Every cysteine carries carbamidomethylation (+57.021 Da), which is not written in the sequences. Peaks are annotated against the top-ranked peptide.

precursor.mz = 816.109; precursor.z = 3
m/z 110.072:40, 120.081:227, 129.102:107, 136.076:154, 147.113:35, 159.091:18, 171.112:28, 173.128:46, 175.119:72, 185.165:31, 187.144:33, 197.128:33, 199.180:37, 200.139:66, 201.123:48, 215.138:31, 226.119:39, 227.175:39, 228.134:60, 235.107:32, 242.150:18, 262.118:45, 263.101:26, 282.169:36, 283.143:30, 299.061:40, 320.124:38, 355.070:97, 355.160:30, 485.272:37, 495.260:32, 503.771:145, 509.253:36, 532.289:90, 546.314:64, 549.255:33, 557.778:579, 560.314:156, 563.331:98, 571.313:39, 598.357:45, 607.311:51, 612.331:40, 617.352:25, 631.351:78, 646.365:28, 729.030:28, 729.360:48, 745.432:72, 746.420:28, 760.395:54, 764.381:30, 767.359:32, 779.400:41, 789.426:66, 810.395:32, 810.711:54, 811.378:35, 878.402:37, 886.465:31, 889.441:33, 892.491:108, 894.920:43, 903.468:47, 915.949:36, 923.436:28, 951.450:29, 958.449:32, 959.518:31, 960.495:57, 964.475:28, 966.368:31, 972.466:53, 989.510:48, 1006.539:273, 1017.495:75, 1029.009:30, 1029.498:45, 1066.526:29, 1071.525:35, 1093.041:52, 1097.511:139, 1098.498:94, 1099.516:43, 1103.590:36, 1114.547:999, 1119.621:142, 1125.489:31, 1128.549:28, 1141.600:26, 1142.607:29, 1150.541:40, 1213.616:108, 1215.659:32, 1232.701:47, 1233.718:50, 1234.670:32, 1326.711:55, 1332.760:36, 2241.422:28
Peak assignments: y1 +R = 175.119, y4 +QKE = 560.314, y5 +A = 631.351, y6 +E = 760.395, y7 +E = 889.441, y9 +GA = 1017.495, y9 2+ = 509.253, y10 +P = 1114.547, y10 2+ = 557.778, y11 +V = 1213.616, y11 2+ = 607.311, y12 +L = 1326.711, b2 +NL = 228.134, b4 +KE = 485.272, b5 +I = 598.357, b6 +F = 745.432, b7 +F = 892.491, b8 +N = 1006.539, b8 2+ = 503.771, b9 +I = 1119.621, b10 +L = 1232.701, y10-NH3 = 1097.511, b8-NH3 = 989.510, b8-NH3 2+ = 495.260, a2 = 200.139, int(VP) = 197.128, int(IL-CO) = 199.180, int(PGA) = 226.119, int(IL) = 227.175, int(FN) = 262.118, int(PGAE) = 355.160, immonium F = 120.081
Candidates, best first:
1) NLKEIFFNILVPGAEEAQKER with an M+1 precursor (90%)
Molecular formula: C111H177N29O33 | Monoisotopic mass: 2444.3064 Da | Intensity explained: 58% | Protein's organism: Homo sapiens | Observed mass: 2445.305 Da (M+1 peak) | Order taken from the database: N1-L2, K3-E4, G13-A14, Q18-E20

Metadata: The origin of the sample is Homo sapiens. The enzyme used for digestion was trypsin. Precursor fragmentation: HCD.